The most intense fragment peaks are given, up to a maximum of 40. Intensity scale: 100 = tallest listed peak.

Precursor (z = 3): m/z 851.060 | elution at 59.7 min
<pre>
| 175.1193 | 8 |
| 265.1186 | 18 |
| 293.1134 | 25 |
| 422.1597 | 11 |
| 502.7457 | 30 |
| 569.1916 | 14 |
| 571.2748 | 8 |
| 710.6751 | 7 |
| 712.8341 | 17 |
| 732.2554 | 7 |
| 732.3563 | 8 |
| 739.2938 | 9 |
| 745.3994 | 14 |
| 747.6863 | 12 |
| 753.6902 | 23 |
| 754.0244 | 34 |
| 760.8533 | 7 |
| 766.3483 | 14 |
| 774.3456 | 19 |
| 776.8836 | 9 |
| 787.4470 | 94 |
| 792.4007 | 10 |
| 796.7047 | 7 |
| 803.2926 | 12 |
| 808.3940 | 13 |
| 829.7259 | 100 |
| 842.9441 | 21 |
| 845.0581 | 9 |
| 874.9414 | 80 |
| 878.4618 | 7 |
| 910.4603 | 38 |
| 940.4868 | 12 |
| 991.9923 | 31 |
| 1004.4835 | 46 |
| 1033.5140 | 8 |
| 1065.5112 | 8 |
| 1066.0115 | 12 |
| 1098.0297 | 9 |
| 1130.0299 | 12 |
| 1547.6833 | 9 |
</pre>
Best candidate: YEEM(ox)YAPVKGPEHPDLTM(ox)QQR [99%]
Share of listed intensity explained: 81% | Cleavages seen: 12 of 20 | Protein match: Pre-mRNA-processing factor 17 (CDC40, Q9VD52) | Residues: 83-103 | Protein's organism: Drosophila melanogaster | Neutral mass: 2550.158 Da
Interpreted peaks:
175.1193 → y1
792.4007 → y6
1004.4835 → y8
502.7457 → y8^2
571.2748 → y9^2
712.8341 → y12^2
776.8836 → y13^2
874.9414 → y15^2
910.4603 → y16^2
991.9923 → y17^2
1065.5112 → y18^2
710.6751 → y18^3
1130.0299 → y19^2
753.6902 → y19^3
796.7047 → y20^3
293.1134 → b2
422.1597 → b3
569.1916 → b4
732.2554 → b5
803.2926 → b6
1547.6833 → b13
774.3456 → b13^2
940.4868 → y8-CH4SO
842.9441 → y15-CH4SO^2
878.4618 → y16-CH4SO^2
1033.5140 → y18-CH4SO^2
1098.0297 → y19-CH4SO^2
739.2938 → b6-CH4SO
265.1186 → a2
829.7259 → parent-CH4SO^3
845.0581 → parent-H2O^3
754.0244 → y19^3 13C
1066.0115 → y18^2 13C

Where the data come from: The sample was taken from Drosophila melanogaster. Experimental condition: strain: S2R+; material: cells; silac mix: Hakai knockdown (heavy) vs lacZ control knockdown (light), forward. Cleaved with trypsin. Which instrument and fragmentation? Q Exactive Plus and HCD.